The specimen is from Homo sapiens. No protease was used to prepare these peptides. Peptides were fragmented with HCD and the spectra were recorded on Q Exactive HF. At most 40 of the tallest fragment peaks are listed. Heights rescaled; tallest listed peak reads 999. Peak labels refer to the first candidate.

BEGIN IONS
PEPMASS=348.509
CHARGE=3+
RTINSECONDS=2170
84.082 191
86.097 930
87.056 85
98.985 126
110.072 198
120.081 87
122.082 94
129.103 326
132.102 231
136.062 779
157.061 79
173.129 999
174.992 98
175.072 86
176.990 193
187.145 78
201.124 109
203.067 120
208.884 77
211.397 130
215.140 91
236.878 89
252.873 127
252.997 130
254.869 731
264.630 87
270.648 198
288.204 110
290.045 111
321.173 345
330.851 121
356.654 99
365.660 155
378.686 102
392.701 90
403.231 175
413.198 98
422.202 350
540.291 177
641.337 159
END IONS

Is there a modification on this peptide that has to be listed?
No modification to report.

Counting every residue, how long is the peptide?
It contains 9 residues.

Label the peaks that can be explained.
132.10 [y1+], 288.20 [y2+], 403.23 [y3+], 540.29 [y4+], 270.65 [y4++], 641.34 [y5+], 321.17 [y5++], 378.69 [y6++], 422.20 [y7++], 201.12 [b2+], 413.20 [y7-H2O++], 173.13 [a2+], 175.07 [int SD-CO], 203.07 [int SD], 86.10 [Imm-L/I], 110.07 [Imm-H]

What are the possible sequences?
SLSDTHDRL, 0.99

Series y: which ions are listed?
y1, y2, y3, y4, y5, y6 and y7.

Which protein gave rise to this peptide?
DNA repair and recombination protein RAD54-like (RAD54L, Q92698), residues 671 to 679.

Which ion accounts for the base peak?
m/z 173.129 is labelled a2+, which refers to the first 2 residues (SL), charge 1+, minus CO.